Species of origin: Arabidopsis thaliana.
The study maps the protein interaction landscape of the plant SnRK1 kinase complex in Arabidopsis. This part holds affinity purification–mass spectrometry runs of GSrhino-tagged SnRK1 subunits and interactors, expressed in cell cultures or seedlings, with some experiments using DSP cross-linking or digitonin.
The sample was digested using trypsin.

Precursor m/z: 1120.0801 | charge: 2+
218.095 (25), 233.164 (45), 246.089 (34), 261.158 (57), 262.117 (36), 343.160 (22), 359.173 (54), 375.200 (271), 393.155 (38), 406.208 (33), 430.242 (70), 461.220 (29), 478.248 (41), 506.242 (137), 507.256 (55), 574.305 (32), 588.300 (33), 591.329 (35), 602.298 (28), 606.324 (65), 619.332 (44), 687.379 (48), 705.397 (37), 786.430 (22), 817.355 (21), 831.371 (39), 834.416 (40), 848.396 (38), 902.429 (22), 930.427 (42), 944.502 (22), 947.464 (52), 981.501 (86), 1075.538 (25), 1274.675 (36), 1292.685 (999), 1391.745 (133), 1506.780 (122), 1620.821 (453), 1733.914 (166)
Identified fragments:
406.208: y4
507.256: y5
606.324: y6
705.397: y7
981.501: y9
1292.685: y12
1391.745: y13
1506.780: y14
1620.821: y15
1733.914: y16
261.158: b2
375.200: b3
506.242: b4
619.332: b5
848.396: b7
947.464: b8
687.379: y7-H2O
1274.675: y12-H2O
602.298: b5-NH3
831.371: b7-NH3
930.427: b8-NH3
233.164: a2
478.248: a4
591.329: a5
218.095: internal NM-CO
246.089: internal NM
262.117: internal FN
343.160: internal IND
359.173: internal NMI
393.155: internal FNM
588.300: internal PTIFE
Top hit: LFNMINDVPTIFEVVTGMAK
Reliability: 99%
Competing matches: -
Bonds covered: 12 of 19 | Order not shown by the fragments: L1-F2, P9-I11, F12-E13, G17-K20